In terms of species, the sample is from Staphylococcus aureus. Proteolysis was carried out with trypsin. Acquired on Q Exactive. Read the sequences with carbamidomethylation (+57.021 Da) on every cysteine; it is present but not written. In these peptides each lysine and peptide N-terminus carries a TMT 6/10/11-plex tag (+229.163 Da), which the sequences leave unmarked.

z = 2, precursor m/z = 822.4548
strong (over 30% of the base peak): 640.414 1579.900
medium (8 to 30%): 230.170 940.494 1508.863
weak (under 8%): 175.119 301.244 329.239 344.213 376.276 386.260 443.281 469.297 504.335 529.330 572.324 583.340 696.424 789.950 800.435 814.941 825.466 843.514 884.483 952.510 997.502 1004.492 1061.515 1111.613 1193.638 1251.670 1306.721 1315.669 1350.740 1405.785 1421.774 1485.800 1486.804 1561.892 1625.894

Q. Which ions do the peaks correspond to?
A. 175.12: y1 +R, 640.41: y6, 884.48: y8 +ED, 1111.61: y10 +NI, 1315.67: y12 +GM(ox), 329.24: b1 +V, 386.26: b2 +G, 1004.49: b7, 1061.52: b8 +G, 1251.67: y12-CH4SO, 469.30: b3-CH4SO, 583.34: b4-CH4SO, 696.42: b5-CH4SO, 825.47: b6-CH4SO, 940.49: b7-CH4SO, 1193.64: b10-CH4SO, 1306.72: b11-CH4SO, 1405.79: b12-CH4SO, 301.24: a1, 230.17: whole tag

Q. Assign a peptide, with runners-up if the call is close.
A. VGM(ox)NIEDGPVLVR (prob. 99%)

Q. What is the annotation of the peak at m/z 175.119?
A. m/z 175.119 is identified as y1, representing the last residue (R), charge 1+.

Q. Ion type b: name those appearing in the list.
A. b1, b2, b7 and b8.

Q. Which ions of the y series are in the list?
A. y1, y6, y8, y10 and y12.